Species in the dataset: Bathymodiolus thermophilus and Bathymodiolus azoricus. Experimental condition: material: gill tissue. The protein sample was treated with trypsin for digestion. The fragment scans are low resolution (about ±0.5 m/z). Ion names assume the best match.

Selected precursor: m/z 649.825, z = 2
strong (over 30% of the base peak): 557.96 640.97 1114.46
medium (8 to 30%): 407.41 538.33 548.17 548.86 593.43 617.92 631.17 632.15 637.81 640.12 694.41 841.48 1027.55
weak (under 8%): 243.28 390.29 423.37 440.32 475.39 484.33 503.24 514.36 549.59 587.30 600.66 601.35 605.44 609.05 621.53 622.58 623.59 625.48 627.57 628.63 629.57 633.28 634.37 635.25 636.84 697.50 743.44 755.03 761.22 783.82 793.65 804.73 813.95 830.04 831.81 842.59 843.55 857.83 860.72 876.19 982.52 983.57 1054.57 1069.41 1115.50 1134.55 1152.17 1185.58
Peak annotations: y(3) at 423.37, y(4) at 538.33, y(6) at 694.41, y(7) at 841.48, y(8) at 1027.55, y(9) at 1114.46, y(9)^2+ at 557.96, y(10) at 1185.58, y(10)^2+ at 593.43, b(5) at 605.44, y(2)-17 at 243.28, y(9)-18^2+ at 548.86, b(4)-18 at 440.32, b(5)-18 at 587.30, b(7)-18 at 743.44, b(10)-18 at 1134.55, a(6) at 634.37, parent-18^2+ at 640.97, y(7) isotope at 842.59, y(9) isotope at 1115.50
Proposed sequence: IASWM[+15.9949]GVDYLK, very strong, 99%
Calculated mass: 1297.6377 Da | Share of listed intensity explained: 57% | Cleavages seen: 7 of 10